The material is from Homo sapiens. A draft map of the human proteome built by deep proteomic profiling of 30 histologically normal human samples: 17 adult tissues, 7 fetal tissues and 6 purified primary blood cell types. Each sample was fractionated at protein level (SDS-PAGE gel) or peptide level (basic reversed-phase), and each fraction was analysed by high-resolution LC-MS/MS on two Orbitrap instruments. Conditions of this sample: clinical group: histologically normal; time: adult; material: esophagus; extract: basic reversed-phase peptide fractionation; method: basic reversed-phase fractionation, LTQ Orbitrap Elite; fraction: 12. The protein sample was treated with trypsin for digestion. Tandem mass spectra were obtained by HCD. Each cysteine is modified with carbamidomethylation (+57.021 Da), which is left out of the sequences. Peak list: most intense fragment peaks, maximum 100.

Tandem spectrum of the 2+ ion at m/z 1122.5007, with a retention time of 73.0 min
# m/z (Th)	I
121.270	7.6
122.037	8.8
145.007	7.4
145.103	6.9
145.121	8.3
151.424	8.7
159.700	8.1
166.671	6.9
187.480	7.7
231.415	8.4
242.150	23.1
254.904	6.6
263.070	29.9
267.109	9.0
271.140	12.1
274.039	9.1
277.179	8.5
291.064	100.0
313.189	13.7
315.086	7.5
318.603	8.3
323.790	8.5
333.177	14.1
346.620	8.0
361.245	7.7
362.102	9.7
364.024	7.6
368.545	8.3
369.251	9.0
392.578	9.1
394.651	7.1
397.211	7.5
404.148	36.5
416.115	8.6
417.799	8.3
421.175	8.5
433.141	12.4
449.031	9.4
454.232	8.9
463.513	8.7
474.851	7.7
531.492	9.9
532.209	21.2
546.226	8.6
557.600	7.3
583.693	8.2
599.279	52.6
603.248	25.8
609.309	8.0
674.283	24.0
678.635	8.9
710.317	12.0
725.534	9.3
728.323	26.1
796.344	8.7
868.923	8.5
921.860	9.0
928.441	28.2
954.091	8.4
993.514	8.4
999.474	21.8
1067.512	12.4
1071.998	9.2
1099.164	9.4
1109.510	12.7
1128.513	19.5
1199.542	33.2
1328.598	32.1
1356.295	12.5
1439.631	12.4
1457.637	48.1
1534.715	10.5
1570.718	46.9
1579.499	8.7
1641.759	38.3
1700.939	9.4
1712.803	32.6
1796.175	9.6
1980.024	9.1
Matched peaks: [(599.279, "y5"), (1457.637, "y13"), (1570.718, "y14"), (1641.759, "y15"), (1199.542, "y11"), (1712.803, "y16"), (1328.598, "y12"), (928.441, "y8"), (728.323, "y6"), (603.248, "b5"), (674.283, "b6"), (999.474, "y9"), (532.209, "b4"), (1128.513, "y10"), (333.177, "y3"), (1439.631, "y13-H2O"), (710.317, "y6-H2O"), (267.109, "int(EH)")]
Rank 1: CELQ(deam)AALEEAEASLEHEEGK
How sure: fair, 70%
Competing matches: CEIQ(deam)AALEEAEASLEHEEGK (speculative, 30%)
I/L variants: identical fragment masses.
Neutral mass: 2242.987 Da